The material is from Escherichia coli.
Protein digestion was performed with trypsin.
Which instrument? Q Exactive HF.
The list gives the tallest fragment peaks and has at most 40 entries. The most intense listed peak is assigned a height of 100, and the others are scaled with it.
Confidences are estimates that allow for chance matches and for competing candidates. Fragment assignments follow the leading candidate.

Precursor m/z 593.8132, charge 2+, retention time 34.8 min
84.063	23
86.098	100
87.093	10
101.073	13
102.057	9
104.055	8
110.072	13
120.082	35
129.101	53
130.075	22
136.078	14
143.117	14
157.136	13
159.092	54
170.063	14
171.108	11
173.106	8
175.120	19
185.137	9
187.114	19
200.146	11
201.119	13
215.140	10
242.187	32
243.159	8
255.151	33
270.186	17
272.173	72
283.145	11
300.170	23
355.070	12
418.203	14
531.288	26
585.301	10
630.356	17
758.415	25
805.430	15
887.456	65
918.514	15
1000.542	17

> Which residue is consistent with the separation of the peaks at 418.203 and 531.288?
The gap comes to 113.085. The residue that fits is leucine or isoleucine (L/I), residue mass 113.084.

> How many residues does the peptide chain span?
Length: 9 residues.

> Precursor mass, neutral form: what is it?
In daltons, 1185.612, from (m/z − 1.00728) × 2.

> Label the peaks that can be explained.
175.12: y1 +R | 418.20: y3 +NE | 531.29: y4 +L | 630.36: y5 +V | 758.42: y6 +Q | 887.46: y7 +E | 1000.54: y8 +L | 300.17: b2 +WL | 272.17: a2 | 585.30: precursor-NH3(2+) | 86.10: L/I immonium | 159.09: W immonium

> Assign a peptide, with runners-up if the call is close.
WLEQVLNER
Confidence: high, 99%

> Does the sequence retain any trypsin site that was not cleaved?
No missed cleavages.

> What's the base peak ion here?
Ion: L/I immonium. m/z: 86.098. Corresponds to the immonium ion of leucine or isoleucine.